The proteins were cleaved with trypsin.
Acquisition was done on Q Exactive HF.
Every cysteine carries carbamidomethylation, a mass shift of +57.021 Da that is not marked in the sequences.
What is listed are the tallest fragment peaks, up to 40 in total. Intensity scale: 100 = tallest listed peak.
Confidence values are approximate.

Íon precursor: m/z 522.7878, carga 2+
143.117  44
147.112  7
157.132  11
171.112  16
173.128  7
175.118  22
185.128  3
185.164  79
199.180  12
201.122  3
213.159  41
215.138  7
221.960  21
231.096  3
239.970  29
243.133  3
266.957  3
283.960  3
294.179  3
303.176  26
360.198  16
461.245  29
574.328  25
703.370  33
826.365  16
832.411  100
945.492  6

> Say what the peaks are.
175.118 is y1+, 185.164 is a2+, 213.159 is b2+, 215.138 is int(LT), 243.133 is int(LE), 303.176 is y2+, 360.198 is y3+, 461.245 is y4+, 574.328 is y5+, 703.370 is y6+, 832.411 is y7+, 945.492 is y8+

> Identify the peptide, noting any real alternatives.
VLEELTGQR
Estimated probability: 99%

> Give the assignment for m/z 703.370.
m/z 703.370 is due to y6+, that is, the last 6 residues (ELTGQR), charge 1+.

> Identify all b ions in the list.
b2.

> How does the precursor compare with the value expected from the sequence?
That is an error of -0.1 ppm, since the calculated m/z is 522.7878.

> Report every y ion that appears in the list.
y1, y2, y3, y4, y5, y6, y7 and y8.